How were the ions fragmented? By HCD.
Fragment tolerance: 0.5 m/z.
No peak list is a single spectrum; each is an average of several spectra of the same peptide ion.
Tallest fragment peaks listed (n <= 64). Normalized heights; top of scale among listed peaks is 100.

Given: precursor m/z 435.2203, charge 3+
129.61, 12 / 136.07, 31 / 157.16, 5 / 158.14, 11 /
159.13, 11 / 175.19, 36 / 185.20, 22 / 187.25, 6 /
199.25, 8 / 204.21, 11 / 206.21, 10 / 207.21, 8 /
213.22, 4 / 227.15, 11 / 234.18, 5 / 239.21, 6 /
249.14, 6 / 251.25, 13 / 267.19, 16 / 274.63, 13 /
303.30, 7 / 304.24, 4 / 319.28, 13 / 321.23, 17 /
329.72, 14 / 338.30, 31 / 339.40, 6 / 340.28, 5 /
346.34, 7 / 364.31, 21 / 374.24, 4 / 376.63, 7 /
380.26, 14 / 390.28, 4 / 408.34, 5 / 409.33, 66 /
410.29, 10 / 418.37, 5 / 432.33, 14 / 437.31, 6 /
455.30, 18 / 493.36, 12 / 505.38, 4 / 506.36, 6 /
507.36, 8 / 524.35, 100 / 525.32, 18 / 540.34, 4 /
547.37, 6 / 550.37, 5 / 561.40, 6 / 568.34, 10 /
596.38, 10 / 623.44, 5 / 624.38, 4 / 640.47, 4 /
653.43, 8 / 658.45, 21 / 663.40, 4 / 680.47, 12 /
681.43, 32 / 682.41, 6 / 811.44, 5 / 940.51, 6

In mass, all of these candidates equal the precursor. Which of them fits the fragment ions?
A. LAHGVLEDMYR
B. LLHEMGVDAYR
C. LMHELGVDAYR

LLHEMGVDAYR, listed as B.

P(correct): 99%
Ions assigned: 136.07 is imm(Y), 157.16 is y1-H2O, 158.14 is y1-NH3, 175.19 is y1, 199.25 is a2, 227.15 is b2, 321.23 is y2-NH3, 338.30 is y2, 346.34 is b3-H2O, 364.31 is b3, 409.33 is y3, 410.29 is y3 13C, 493.36 is b4, 506.36 is y4-H2O, 507.36 is y4-NH3, 524.35 is y4, 525.32 is y4 13C, 623.44 is y5, 680.47 is y6, 681.43 is b6, 682.41 is b6 13C, 811.44 is y7, 940.51 is y8